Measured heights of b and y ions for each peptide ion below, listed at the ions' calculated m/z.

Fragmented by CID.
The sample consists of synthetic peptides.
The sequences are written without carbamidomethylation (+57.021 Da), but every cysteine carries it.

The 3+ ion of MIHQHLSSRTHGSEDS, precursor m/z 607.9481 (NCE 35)
1440.646 (4)[y13] 1312.588 (235)[y12] 1191.605 (43)[b10] 1175.529 (65)[y11]
1090.557 (20)[b9] 1062.445 (519)[y10] 975.413 (253)[y9] 934.456 (48)[b8]
888.381 (76)[y8] 858.897 (2401)[b15(2+)] 847.424 (127)[b7] 845.898 (1422)[y15(2+)]
801.384 (2820)[b14(2+)] 789.356 (9999)[y14(2+)] 760.392 (297)[b6] 736.862 (3177)[b13(2+)]
732.279 (172)[y7] 720.827 (1969)[y13(2+)] 693.346 (878)[b12(2+)] 664.836 (1763)[b11(2+)]
656.797 (1594)[y12(2+)] 647.308 (892)[b5] 631.232 (307)[y6] 596.306 (5842)[b10(2+)]
588.268 (835)[y11(2+)] 545.782 (382)[b9(2+)] 531.726 (536)[y10(2+)] 510.249 (515)[b4]
494.173 (435)[y5] 488.210 (146)[y9(2+)] 437.151 (177)[y4] 424.216 (229)[b7(2+)]
382.191 (1202)[b3] 380.700 (532)[b6(2+)] 366.643 (241)[y7(2+)] 350.119 (77)[y3]
324.158 (98)[b5(2+)] 316.120 (33)[y6(2+)] 245.132 (458)[b2] 221.077 (406)[y2]

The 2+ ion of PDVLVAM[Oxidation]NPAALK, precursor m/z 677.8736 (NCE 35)
1257.687 (130)[y12] 1208.634 (1082)[b12] 1142.660 (578)[y11] 1095.550 (1001)[b11]
1043.592 (2477)[y10] 1024.513 (555)[b10] 953.476 (60)[b9] 930.508 (5991)[y9]
856.423 (748)[b8] 831.439 (9999)[y8] 760.402 (2871)[y7] 742.380 (633)[b7]
629.347 (59)[y12(2+)] 613.367 (1798)[y6] 595.345 (1080)[b6] 571.834 (545)[y11(2+)]
524.308 (2734)[b5] 522.299 (135)[y10(2+)] 499.324 (1243)[y5] 465.758 (222)[y9(2+)]
425.239 (2807)[b4] 416.223 (34)[y8(2+)] 402.271 (86)[y4] 331.234 (479)[y3]
312.155 (3042)[b3] 307.187 (5)[y6(2+)] 260.197 (388)[y2] 213.087 (1185)[b2]

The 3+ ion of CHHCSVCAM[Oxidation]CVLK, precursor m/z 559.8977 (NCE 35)
1319.421 (46)[b10] 1243.530 (39)[y10] 1159.390 (15)[b9] 1083.500 (157)[y9]
1012.355 (126)[b8] 996.468 (461)[y8] 941.318 (223)[b7] 897.399 (9999)[y7]
781.287 (1822)[b6] 766.290 (4702)[b12(2+)] 759.328 (465)[y12(2+)] 737.368 (5976)[y6]
709.748 (2522)[b11(2+)] 682.218 (1590)[b5] 666.331 (2370)[y5] 660.214 (1360)[b10(2+)]
622.269 (964)[y10(2+)] 595.186 (724)[b4] 580.199 (780)[b9(2+)] 542.253 (5893)[y9(2+)]
519.296 (1985)[y4] 506.681 (2370)[b8(2+)] 498.737 (1449)[y8(2+)] 471.162 (4885)[b7(2+)]
449.203 (4929)[y7(2+)] 435.156 (686)[b3] 391.147 (4333)[b6(2+)] 369.188 (705)[y6(2+)]
359.265 (738)[y3] 341.613 (1728)[b5(2+)] 333.669 (466)[y5(2+)] 298.097 (1171)[b2]
260.197 (903)[y2] 260.152 (903)[y4(2+)] 218.082 (114)[b3(2+)]

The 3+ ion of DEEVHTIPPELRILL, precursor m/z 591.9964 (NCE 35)
1260.611 (1)[b11] 1164.735 (7)[y10] 1147.527 (30)[b10] 1063.687 (6)[y9]
1018.484 (17)[b9] 950.603 (1741)[y8] 921.431 (145)[b8] 853.551 (1990)[y7]
829.977 (44)[y14(2+)] 824.378 (9999)[b7] 821.944 (3388)[b14(2+)] 765.456 (2273)[y13(2+)]
765.402 (2273)[b13(2+)] 756.498 (617)[y6] 711.294 (303)[b6] 708.859 (456)[b12(2+)]
700.935 (285)[y12(2+)] 651.401 (326)[y11(2+)] 630.809 (203)[b11(2+)] 627.455 (433)[y5]
610.247 (94)[b5] 582.871 (222)[y10(2+)] 574.267 (845)[b10(2+)] 514.371 (315)[y4]
509.746 (171)[b9(2+)] 473.188 (121)[b4] 374.119 (116)[b3] 358.270 (74)[y3]
356.151 (90)[b6(2+)] 314.231 (57)[y5(2+)] 305.627 (12)[b5(2+)] 245.186 (397)[y2]
245.077 (397)[b2]

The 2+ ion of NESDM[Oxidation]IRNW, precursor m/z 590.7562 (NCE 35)
1066.462 (24)[y8] 976.415 (2252)[b8] 937.420 (9999)[y7] 862.372 (3383)[b7]
850.388 (3200)[y6] 735.361 (1448)[y5] 706.271 (2527)[b6] 533.735 (959)[y8(2+)]
488.711 (2988)[b8(2+)] 475.241 (7748)[y3] 469.213 (900)[y7(2+)] 446.152 (763)[b4]
431.690 (120)[b7(2+)] 368.184 (30)[y5(2+)] 331.125 (635)[b3] 319.140 (1861)[y2]
244.093 (3689)[b2] 205.097 (1896)[y1]

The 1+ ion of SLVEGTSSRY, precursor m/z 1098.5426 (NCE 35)
1011.511 (175)[y9] 917.469 (4538)[b9] 898.427 (418)[y8] 799.358 (367)[y7]
761.368 (51)[b8] 674.336 (159)[b7] 670.315 (9999)[y6] 613.294 (189)[y5]
587.304 (242)[b6] 512.246 (276)[y4] 486.256 (56)[b5] 429.234 (223)[b4]
425.214 (335)[y3] 338.182 (194)[y2]

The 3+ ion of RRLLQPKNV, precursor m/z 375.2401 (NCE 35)
811.504 (8)[y7] 764.489 (7)[b6] 698.420 (9)[y6] 667.436 (77)[b5]
585.336 (10)[y5] 539.378 (48)[b4] 503.817 (1455)[b8(2+)] 457.277 (279)[y4]
446.796 (9999)[b7(2+)] 426.294 (31)[b3] 382.748 (255)[b6(2+)] 360.224 (7192)[y3]
349.713 (45)[y6(2+)] 334.222 (835)[b5(2+)] 293.171 (83)[y5(2+)] 270.192 (87)[b4(2+)]
232.129 (590)[y2] 229.142 (26)[y4(2+)] 157.108 (29)[b2(2+)] 118.086 (141)[y1]

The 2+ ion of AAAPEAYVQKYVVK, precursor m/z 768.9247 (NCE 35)
1394.768 (24)[y12] 1390.737 (556)[b13] 1323.731 (807)[y11] 1291.668 (785)[b12]
1226.678 (197)[y10] 1192.600 (395)[b11] 1097.635 (715)[y9] 1029.536 (195)[b10]
1026.598 (984)[y8] 901.441 (109)[b9] 863.535 (867)[y7] 773.383 (110)[b8]
764.466 (22)[y6] 733.406 (384)[y13(2+)] 697.888 (3042)[y12(2+)] 695.872 (95)[b13(2+)]
674.314 (630)[b7] 662.369 (9999)[y11(2+)] 646.338 (239)[b12(2+)] 636.408 (362)[y5]
596.803 (233)[b11(2+)] 549.321 (579)[y9(2+)] 515.272 (45)[b10(2+)] 511.251 (303)[b6]
508.313 (493)[y4] 440.214 (159)[b5] 432.271 (61)[y7(2+)] 345.250 (137)[y3]
311.171 (50)[b4] 246.181 (212)[y2]

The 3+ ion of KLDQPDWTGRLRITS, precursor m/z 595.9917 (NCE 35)
1310.685 (2)[b11] 1301.696 (8)[y11] 1204.643 (18)[y10] 1089.616 (46)[y9]
1041.500 (12)[b9] 984.479 (19)[b8] 903.537 (41)[y8] 883.431 (47)[b7]
840.963 (372)[b14(2+)] 829.436 (9999)[y14(2+)] 802.489 (180)[y7] 790.439 (72)[b13(2+)]
772.894 (9896)[y13(2+)] 745.468 (79)[y6] 733.897 (165)[b12(2+)] 715.381 (3989)[y12(2+)]
697.352 (2466)[b6] 655.846 (132)[b11(2+)] 651.352 (4409)[y11(2+)] 602.825 (317)[y10(2+)]
599.304 (83)[b10(2+)] 589.367 (187)[y5] 582.325 (681)[b5] 545.312 (6835)[y9(2+)]
521.254 (197)[b9(2+)] 485.272 (404)[b4] 476.283 (78)[y4] 452.272 (127)[y8(2+)]
442.219 (68)[b7(2+)] 401.748 (101)[y7(2+)] 373.238 (64)[y6(2+)] 357.213 (820)[b3]
349.179 (42)[b6(2+)] 320.182 (41)[y3] 295.187 (92)[y5(2+)] 243.140 (57)[b4(2+)]
242.186 (201)[b2] 207.098 (51)[y2] 179.110 (28)[b3(2+)]

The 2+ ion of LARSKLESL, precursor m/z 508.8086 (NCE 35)
903.526 (381)[y8] 885.515 (337)[b8] 832.489 (298)[y7] 798.483 (4321)[b7]
676.388 (449)[y6] 669.441 (3181)[b6] 589.356 (151)[y5] 556.357 (2651)[b5]
461.261 (250)[y4] 452.267 (9999)[y8(2+)] 443.261 (6240)[b8(2+)] 428.262 (425)[b4]
416.748 (302)[y7(2+)] 399.745 (4299)[b7(2+)] 348.177 (279)[y3] 341.230 (889)[b3]
335.224 (844)[b6(2+)] 295.181 (47)[y5(2+)] 278.682 (151)[b5(2+)] 219.134 (2152)[y2]
214.634 (6)[b4(2+)] 185.128 (170)[b2]

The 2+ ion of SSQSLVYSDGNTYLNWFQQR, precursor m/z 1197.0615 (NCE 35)
1962.887 (772)[b17] 1890.877 (1815)[y15] 1815.818 (1411)[b16] 1791.808 (6825)[y14]
1629.739 (7675)[b15] 1628.745 (6840)[y13] 1541.713 (3266)[y12] 1515.696 (2158)[b14]
1426.686 (4692)[y11] 1402.612 (1274)[b13] 1369.665 (1271)[y10] 1255.622 (2951)[y9]
1239.549 (1395)[b12] 1154.574 (4919)[y8] 1153.545 (491)[y19(2+)] 1138.501 (865)[b11]
1110.029 (896)[y18(2+)] 1046.000 (248)[y17(2+)] 1024.458 (365)[b10] 1002.484 (366)[y16(2+)]
991.511 (6537)[y7] 967.437 (1000)[b9] 945.942 (91)[y15(2+)] 896.408 (335)[y14(2+)]
878.427 (9999)[y6] 852.410 (420)[b8] 814.876 (57)[y13(2+)] 771.360 (46)[y12(2+)]
765.378 (3530)[b7] 764.384 (5073)[y5] 685.336 (49)[y10(2+)] 602.314 (1597)[b6]
578.305 (4658)[y4] 503.246 (576)[b5] 431.236 (1733)[y3] 390.162 (86)[b4]